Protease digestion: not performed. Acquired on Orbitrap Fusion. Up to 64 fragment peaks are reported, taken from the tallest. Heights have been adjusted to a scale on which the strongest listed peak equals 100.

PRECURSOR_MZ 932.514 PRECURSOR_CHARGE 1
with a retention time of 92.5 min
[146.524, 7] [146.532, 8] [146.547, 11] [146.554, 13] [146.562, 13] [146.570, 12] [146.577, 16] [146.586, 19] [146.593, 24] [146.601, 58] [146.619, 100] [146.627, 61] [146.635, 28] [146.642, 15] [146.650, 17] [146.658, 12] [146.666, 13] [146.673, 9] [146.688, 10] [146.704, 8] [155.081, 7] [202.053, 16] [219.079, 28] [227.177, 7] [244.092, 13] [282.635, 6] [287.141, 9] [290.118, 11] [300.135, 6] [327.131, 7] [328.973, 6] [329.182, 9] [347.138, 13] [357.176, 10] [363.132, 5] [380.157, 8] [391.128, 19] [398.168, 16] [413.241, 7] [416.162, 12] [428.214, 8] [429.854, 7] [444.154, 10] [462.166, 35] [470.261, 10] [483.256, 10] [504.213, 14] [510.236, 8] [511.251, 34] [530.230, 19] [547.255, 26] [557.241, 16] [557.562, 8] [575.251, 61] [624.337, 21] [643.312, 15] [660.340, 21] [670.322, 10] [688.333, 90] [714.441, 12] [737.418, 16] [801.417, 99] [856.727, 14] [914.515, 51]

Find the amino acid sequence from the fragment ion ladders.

The precursor ion at m/z 932.514 carries charge 1+, so its neutral mass is 931.507 Da.

Beginning at a proton (1.007), read the b ions from the N-terminus:
b2 219.079: +218.072 = a gap, perhaps A + M(+15.99), or M + S
b3 290.118: +71.039 = A
b4 347.138: +57.020 = G
b5 462.166: +115.028 = D
b6 575.251: +113.085 = L/I
b7 688.333: +113.082 = L/I
b8 801.417: +113.084 = L/I
Step from the last b ion to MH+ less water: 113.09 = L/I

That gives [218.072 Da]AGDLLLL; these steps do not settle the rest. L = Leu or Ile.

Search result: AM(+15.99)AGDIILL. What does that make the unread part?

AM(+15.99) weighs 218.073, for the gap of 218.072.
Whole peptide: calculated 931.505 Da, measured 931.507.

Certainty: high
Interpreted peaks:
m/z 155.081: b2-CH4SO
m/z 219.079: b2
m/z 227.177: y2-H2O
m/z 244.092: int AGD
m/z 290.118: b3
m/z 347.138: b4
m/z 357.176: int AGDI
m/z 391.128: int M(+15.99)AGD
m/z 398.168: b5-CH4SO
m/z 444.154: b5-H2O
m/z 462.166: b5
m/z 511.251: b6-CH4SO
m/z 547.255: a6
m/z 557.241: b6-H2O
m/z 575.251: b6
m/z 624.337: b7-CH4SO
m/z 660.340: a7
m/z 670.322: b7-H2O
m/z 688.333: b7
m/z 714.441: y7
m/z 737.418: b8-CH4SO
m/z 801.417: b8